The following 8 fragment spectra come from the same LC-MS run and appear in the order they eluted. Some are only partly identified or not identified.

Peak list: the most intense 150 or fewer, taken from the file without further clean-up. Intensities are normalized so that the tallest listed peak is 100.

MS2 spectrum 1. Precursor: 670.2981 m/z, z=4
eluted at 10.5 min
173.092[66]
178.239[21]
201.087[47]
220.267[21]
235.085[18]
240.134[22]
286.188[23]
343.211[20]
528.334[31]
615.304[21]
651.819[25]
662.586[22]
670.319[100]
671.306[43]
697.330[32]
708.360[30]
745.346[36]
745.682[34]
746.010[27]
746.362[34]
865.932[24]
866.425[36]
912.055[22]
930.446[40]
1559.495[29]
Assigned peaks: y3 = 343.211, y5 = 528.334, y9 = 930.446, y12^2 = 651.819, y17^2 = 865.932, y20^3 = 697.330, y22^3 = 745.346, b2 = 201.087, a2 = 173.092, y22^3+i = 745.682, y22^3+2i = 746.010
Best hit: AEDEGSTEEGGKADEDKSDAEGKPAR (90%)
Modified residues: none
Error: +1.7 ppm
Protein match: Transcription elongation factor A protein-like 5 (Tceal5, Q8CCT4)
Protein's organism: Mus musculus
Neutral mass: 2677.163 Da
Order not fixed by the main ion series: A1-E2, D3-E4, G5-S6, T7-E9, G10-D14, E15-K17, S18-E21, G22-K23, P24-R26

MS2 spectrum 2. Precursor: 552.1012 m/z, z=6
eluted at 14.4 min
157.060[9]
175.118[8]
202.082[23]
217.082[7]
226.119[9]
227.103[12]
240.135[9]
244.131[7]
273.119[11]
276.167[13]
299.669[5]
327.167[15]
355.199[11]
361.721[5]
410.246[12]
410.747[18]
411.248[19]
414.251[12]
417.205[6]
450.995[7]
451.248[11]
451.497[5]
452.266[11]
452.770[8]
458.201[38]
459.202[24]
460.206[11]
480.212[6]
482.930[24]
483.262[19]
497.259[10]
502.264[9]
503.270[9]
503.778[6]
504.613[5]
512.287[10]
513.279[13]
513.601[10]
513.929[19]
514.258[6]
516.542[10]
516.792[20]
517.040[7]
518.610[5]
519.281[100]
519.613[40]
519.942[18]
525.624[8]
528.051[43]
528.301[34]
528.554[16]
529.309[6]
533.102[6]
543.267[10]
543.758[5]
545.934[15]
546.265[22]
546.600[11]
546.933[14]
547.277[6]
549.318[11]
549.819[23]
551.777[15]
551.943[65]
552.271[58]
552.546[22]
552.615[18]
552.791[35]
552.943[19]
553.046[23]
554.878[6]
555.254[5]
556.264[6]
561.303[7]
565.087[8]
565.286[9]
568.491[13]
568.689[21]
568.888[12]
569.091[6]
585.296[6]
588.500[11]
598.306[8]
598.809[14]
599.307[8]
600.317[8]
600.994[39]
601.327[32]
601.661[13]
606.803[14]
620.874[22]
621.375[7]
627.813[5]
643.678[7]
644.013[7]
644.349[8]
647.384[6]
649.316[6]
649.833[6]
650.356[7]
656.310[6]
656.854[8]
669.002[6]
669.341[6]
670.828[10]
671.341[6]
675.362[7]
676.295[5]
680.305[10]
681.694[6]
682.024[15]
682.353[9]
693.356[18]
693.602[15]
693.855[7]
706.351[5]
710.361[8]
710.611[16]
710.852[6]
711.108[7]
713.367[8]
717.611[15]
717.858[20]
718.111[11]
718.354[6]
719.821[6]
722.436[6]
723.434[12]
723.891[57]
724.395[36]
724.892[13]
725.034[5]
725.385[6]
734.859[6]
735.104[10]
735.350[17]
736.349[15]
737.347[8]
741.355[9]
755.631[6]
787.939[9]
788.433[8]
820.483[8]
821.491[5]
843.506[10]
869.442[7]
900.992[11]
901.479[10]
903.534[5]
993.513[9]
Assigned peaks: y1 = 175.118, y2 = 276.167, y4 = 502.264, y8 = 993.513, y8^2 = 497.259, y9^2 = 561.303, y11^2 = 675.362, y12^2 = 723.891, y12^3 = 482.930, y13^2 = 787.939, y13^3 = 525.624, y15^2 = 900.992, y15^3 = 600.994, y17^3 = 643.678, y18^3 = 681.694, b2 = 202.082, b3 = 273.119, y12^3+i = 483.262, y15^3+i = 601.327, y15^3+2i = 601.661, y17^3+i = 644.013, y17^3+2i = 644.349, y12^2+i = 724.395, y12^2+2i = 724.892
Best hit: SNAVS[+79.9663]PTRNEENGAPEKPVEKPHEKPETR (85%); or SNAVSPT[+79.9663]RNEENGAPEKPVEKPHEKPETR (5%)
Too few site-determining ions to place the modification firmly.
Modified residues: phosphorylation on S5
Error: +0.2 ppm
Protein match: La-related protein 4 (Larp4, Q8BWW4)
Protein's organism: Mus musculus
Neutral mass: 3306.564 Da
Order not fixed by the main ion series: S1-N2, V4-E11, G13-A14, P15-E16, V19-E20, P22-K25, P26-E27

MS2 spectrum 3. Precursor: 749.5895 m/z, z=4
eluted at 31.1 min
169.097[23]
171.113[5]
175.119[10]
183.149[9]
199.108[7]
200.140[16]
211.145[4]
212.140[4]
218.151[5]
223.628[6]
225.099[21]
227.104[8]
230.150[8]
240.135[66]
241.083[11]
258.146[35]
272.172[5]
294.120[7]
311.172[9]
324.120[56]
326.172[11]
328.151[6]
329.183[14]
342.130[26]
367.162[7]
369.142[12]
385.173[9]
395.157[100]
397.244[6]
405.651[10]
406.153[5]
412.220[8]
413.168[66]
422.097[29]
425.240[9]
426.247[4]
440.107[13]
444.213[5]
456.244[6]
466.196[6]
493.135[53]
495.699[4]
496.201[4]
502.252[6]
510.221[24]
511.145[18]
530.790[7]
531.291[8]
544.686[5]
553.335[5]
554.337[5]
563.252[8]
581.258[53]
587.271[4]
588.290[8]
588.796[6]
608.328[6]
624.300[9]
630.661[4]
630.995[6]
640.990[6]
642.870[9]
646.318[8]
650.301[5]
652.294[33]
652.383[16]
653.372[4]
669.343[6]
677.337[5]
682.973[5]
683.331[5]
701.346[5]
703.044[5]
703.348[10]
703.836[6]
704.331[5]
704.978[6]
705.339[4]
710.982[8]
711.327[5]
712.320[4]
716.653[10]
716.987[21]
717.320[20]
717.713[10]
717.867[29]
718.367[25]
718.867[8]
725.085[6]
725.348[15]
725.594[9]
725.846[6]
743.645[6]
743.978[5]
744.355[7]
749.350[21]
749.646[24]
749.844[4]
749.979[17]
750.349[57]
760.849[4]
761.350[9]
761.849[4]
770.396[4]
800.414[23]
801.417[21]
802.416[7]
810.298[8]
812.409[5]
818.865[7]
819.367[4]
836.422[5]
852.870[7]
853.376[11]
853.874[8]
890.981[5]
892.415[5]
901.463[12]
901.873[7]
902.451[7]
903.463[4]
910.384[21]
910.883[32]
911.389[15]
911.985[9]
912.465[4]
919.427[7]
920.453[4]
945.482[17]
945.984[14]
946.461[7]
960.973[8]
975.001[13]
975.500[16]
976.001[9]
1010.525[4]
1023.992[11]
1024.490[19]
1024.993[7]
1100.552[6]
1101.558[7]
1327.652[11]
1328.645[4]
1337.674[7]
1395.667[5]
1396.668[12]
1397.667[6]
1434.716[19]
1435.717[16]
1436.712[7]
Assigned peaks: y5 = 653.372, y8 = 1010.525, y11 = 1337.674, y11^2 = 669.343, y12 = 1434.716, y12^2 = 717.867, y16^2 = 945.482, y16^3 = 630.661, b2 = 225.099, b3-98 = 294.120, b7-98 = 810.298, b7-98^2 = 405.651, b9-18^2 = 544.686, prec-98^4 = 725.085, b7-98^2+i = 406.153, y16^3+i = 630.995, y12^2+i = 718.367, y12^2+2i = 718.867, y16^2+i = 945.984, y12+i = 1435.717, y12+2i = 1436.712
Best hit: SHS[+79.9663]PTHT[+79.9663]PTPETKPPTEDELHQQIK (55%); or SHS[+79.9663]PT[+79.9663]HTPTPETKPPTEDELHQQIK (20%)
Too few site-determining ions to place the modification firmly.
Neutral mass: 2994.329 Da

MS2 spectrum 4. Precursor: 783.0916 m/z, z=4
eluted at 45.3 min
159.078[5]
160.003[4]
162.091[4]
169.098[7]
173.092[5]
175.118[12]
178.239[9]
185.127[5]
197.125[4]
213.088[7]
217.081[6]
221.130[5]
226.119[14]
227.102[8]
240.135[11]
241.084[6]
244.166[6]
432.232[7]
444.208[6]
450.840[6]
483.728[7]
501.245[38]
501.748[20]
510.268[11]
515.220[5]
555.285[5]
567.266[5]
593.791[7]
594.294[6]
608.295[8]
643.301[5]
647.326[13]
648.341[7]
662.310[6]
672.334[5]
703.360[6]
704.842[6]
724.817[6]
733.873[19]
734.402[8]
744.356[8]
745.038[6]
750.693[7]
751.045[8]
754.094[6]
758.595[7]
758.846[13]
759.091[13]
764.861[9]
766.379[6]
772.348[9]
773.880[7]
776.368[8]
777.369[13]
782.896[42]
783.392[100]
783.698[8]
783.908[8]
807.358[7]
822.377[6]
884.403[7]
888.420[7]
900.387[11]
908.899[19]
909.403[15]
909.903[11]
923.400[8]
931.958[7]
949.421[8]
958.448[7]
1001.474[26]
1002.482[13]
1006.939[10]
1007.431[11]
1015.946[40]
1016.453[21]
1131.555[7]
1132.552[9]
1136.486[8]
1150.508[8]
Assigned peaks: y1 = 175.118, y4 = 510.268, y5 = 647.326, y6 = 776.368, y8 = 1001.474, y8^2 = 501.245, y10^2 = 608.295, y11^3 = 444.208, y16^2 = 923.400, b15^2 = 900.387, b5-98 = 515.220, b10-98^2 = 593.791, b13-98^2 = 772.348, b16-98^2 = 908.899, b17-98^2 = 958.448, b18-98^2 = 1015.946, prec-98^4 = 758.595, y8^2+i = 501.748, b10-98^2+i = 594.294, prec-98^4+i = 758.846, prec-98^4+2i = 759.091, b16-98^2+i = 909.403, b16-98^2+2i = 909.903, y8+i = 1002.482, b18-98^2+i = 1016.453
Best hit: S[+79.9663]SSRDRWITDNQDSADVDPQEHSFTR (45%); or SS[+79.9663]SRDRWITDNQDSADVDPQEHSFTR (20%); or SSS[+79.9663]RDRWITDNQDSADVDPQEHSFTR (20%)
Too few site-determining ions to place the modification firmly.
Protein match: HECT-type E3 ubiquitin transferase (Herc1, E9PZP8)
Protein's organism: Mus musculus
Neutral mass: 3128.337 Da

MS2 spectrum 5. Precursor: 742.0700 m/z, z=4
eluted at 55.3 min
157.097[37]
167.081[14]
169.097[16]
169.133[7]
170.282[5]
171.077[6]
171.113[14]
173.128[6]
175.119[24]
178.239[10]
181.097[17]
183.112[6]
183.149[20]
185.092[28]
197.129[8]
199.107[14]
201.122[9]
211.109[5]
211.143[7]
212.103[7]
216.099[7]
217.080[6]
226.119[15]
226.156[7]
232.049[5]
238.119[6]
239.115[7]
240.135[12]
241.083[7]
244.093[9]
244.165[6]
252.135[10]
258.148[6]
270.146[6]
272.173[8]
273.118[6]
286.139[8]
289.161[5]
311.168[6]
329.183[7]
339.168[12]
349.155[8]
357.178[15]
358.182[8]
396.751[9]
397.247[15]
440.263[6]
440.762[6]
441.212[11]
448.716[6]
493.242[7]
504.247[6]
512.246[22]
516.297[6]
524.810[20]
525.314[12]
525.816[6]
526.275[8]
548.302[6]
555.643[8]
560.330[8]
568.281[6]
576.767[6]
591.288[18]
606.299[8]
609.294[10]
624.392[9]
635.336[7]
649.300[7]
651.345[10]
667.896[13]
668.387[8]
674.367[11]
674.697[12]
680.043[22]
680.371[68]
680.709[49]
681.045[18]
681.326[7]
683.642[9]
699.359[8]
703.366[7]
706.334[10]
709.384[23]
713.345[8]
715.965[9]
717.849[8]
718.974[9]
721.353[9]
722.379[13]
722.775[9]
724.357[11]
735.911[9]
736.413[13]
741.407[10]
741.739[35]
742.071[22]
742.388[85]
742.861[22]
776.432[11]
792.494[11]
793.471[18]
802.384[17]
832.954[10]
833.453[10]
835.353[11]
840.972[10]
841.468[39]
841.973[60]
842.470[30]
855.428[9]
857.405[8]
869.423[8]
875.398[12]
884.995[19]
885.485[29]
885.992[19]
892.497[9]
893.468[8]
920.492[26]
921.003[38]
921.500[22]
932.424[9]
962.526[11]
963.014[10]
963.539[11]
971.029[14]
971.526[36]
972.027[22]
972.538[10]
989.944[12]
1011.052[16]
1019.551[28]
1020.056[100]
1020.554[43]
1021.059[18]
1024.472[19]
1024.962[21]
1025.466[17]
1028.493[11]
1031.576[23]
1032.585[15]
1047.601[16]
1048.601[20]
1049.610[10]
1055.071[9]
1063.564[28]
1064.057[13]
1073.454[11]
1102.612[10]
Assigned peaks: y1 = 175.119, y4 = 526.275, y6 = 802.384, b2 = 169.097, b5 = 441.212, b6 = 512.246, b7 = 609.294, b8 = 722.379, y2-17 = 273.118, y8-17^2 = 493.242, b7-18 = 591.288, prec^4 = 742.071
Best hit: APQSGAPLPSSGNEQHS[+79.9663]S[+79.9663]ASIFEHVDR (30%); or APQSGAPLPSSGNEQHS[+79.9663]SAS[+79.9663]IFEHVDR (20%); or APQSGAPLPSSGNEQHSS[+79.9663]AS[+79.9663]IFEHVDR (15%); or APQSGAPLPS[+79.9663]S[+79.9663]GNEQHSSASIFEHVDR (5%)
Too few site-determining ions to place the modification firmly.
Neutral mass: 2964.251 Da

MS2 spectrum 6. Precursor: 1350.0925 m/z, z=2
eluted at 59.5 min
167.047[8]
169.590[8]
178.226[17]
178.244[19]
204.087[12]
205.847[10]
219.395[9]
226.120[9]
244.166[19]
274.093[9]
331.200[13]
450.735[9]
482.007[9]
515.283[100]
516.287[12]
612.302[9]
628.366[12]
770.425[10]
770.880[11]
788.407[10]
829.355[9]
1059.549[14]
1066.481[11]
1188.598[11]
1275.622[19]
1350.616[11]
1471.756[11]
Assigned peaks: y2 = 244.166, y3 = 331.200, y5 = 515.283, y6 = 628.366, y7 = 788.407, y10 = 1059.549, y11 = 1188.598, y12 = 1275.622, y14 = 1471.756, y15-98^2 = 770.880, y5+i = 516.287
Best hit: DSVDSGSTTPNS[+79.9663]PVSESALC[+57.0215]IPSSPK (50%); or DSVDSGSTT[+79.9663]PNSPVSESALC[+57.0215]IPSSPK (20%); or DSVDS[+79.9663]GSTTPNSPVSESALC[+57.0215]IPSSPK (5%); or DSVDSGS[+79.9663]TTPNSPVSESALC[+57.0215]IPSSPK (5%)
Too few site-determining ions to place the modification firmly.
Neutral mass: 2698.170 Da

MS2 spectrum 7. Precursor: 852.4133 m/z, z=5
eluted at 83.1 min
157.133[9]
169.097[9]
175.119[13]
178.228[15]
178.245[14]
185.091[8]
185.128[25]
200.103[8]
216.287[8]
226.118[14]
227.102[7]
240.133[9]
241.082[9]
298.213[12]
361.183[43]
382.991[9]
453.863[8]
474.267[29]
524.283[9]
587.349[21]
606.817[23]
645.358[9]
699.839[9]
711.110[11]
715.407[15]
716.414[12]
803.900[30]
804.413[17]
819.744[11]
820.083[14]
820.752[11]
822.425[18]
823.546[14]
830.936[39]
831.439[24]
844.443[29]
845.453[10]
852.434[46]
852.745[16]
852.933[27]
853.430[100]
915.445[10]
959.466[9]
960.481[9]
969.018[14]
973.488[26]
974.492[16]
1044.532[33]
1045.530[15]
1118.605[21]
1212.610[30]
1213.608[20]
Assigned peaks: y1 = 175.119, y3 = 361.183, y4 = 474.267, y5 = 587.349, y6 = 715.407, y7 = 844.443, y8 = 973.488, y9 = 1044.532, y11 = 1212.610, y11^2 = 606.817, b2 = 185.128, b3 = 298.213, b8 = 823.546, b28^3 = 960.481, b13-17^2 = 645.358, a2 = 157.133, int(PA) = 169.097, int(AQ) = 200.103, int(PAA) = 240.133, y6+i = 716.414, y7+i = 845.453, y8+i = 974.492, y9+i = 1045.530, y11+i = 1213.608
Best hit: IALALNKVDGPDVALKDSDQVAQSDGEES[+79.9663]PAAEEQLLGER (45%); or IALALNKVDGPDVALKDS[+79.9663]DQVAQSDGEESPAAEEQLLGER (25%); or IALALNKVDGPDVALKDSDQVAQS[+79.9663]DGEESPAAEEQLLGER (15%)
Too few site-determining ions to place the modification firmly.
Protein match: Protein transport protein Sec31A (Sec31a, Q3UPL0)
Protein's organism: Mus musculus
Neutral mass: 4257.030 Da

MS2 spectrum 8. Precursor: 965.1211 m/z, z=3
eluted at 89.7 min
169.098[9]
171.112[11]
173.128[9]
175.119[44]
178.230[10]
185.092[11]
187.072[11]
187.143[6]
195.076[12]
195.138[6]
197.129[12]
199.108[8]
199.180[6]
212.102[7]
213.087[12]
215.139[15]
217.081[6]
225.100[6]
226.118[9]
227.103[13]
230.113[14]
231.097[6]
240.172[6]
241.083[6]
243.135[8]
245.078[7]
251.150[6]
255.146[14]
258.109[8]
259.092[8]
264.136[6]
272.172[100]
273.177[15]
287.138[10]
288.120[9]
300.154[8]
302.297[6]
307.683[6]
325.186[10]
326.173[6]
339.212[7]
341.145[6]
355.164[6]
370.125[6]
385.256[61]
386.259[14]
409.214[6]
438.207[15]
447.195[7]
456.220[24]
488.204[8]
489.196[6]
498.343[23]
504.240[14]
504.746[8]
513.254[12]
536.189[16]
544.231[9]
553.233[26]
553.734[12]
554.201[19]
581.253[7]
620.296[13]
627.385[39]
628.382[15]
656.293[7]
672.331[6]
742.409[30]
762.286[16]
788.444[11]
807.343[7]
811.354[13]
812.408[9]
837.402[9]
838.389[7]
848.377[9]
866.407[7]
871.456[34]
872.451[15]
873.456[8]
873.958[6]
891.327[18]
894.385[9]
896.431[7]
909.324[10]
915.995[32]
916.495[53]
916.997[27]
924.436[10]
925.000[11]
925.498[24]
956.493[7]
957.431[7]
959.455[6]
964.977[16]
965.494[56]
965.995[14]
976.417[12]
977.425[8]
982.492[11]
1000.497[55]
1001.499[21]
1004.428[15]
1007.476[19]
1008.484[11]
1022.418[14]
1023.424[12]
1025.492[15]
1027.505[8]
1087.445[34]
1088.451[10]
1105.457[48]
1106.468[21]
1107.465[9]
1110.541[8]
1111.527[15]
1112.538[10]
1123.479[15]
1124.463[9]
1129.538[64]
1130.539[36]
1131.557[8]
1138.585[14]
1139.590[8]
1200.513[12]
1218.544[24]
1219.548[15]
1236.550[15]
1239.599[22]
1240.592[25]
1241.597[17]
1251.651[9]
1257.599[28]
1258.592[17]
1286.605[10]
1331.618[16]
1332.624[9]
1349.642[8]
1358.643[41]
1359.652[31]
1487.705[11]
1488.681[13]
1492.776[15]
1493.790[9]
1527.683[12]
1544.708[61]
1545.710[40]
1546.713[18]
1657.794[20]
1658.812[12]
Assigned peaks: y1 = 175.119, y2 = 272.172, y3 = 385.256, y4 = 498.343, y5 = 627.385, y6 = 742.409, y7 = 871.456, y8 = 1000.497, y9 = 1129.538, y10 = 1257.599, y11 = 1358.643, y13 = 1544.708, y14 = 1657.794, b4 = 554.201, b8 = 1022.418, b9 = 1123.479, b10 = 1236.550, b11 = 1349.642, y2-17 = 255.146, y8-18 = 982.492, y9-18 = 1111.527, y10-18 = 1239.599, y10-18^2 = 620.296, y13-17 = 1527.683, b4-98 = 456.220, b4-18 = 536.189, b6-18 = 762.286, b7-98 = 811.354, b7-18 = 891.327, b8-98 = 924.436, b9-98 = 1025.492, b9-18 = 1105.457, b9-98^2 = 513.254, b9-18^2 = 553.233, b10-98 = 1138.585, b10-18 = 1218.544, b11-98 = 1251.651, b11-18 = 1331.618, int(LG) = 171.112, int(GE) = 187.072, int(LT-28) = 187.143, int(LT-18) = 197.129, int(TP) = 199.108, int(TQ-18) = 212.102, int(ET-18) = 213.087, int(LT) = 215.139, int(ED-28) = 217.081, int(PE) = 227.103, int(TQ) = 230.113, int(ET) = 231.097, int(EE-18) = 241.083, int(EL) = 243.135, int(ED) = 245.078, int(QE) = 258.109, int(EE) = 259.092, int(GET) = 288.120, int(LGE) = 300.154, y2+i = 273.177, y3+i = 386.259, b9-18^2+i = 553.734, y5+i = 628.382, y7+i = 872.451, y7+2i = 873.456, y8+i = 1001.499, b8+i = 1023.424, b9-18+i = 1106.468, b9-18+2i = 1107.465, y9-18+i = 1112.538, y9+i = 1130.539, b10-98+i = 1139.590, b10-18+i = 1219.548, y10-18+i = 1240.592, y10-18+2i = 1241.597, y10+i = 1258.592, b11-18+i = 1332.624, y11+i = 1359.652, y13+i = 1545.710, y13+2i = 1546.713
Best hit: ES[+79.9663]RTPEELTILGETQEEEDEILPR (65%); or ESRT[+79.9663]PEELTILGETQEEEDEILPR (30%)
Too few site-determining ions to place the modification firmly.
Protein match: H(+)/Cl(-) exchange transporter 6 (Clcn6, O35454)
Protein's organism: Mus musculus
Neutral mass: 2892.341 Da

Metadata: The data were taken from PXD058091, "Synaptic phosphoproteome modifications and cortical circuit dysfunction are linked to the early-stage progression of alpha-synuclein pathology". The sample material stems from Mus musculus. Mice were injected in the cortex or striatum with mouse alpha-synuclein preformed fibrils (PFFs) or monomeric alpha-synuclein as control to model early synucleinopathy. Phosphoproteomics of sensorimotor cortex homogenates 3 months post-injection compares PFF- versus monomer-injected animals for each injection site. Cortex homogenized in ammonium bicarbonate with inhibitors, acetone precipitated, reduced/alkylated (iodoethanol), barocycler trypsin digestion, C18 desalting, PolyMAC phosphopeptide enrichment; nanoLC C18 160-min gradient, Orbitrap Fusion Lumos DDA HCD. Experimental condition: strain: C57; material: sensorimotor cortex homogenate; treatment: monomeric alpha-synuclein (control); time: 3 months post-injection; extract: phosphopeptide enrichment (PolyMAC). Digestion of the proteins employed trypsin. Precursors were fragmented using HCD; instrument: Orbitrap Fusion Lumos.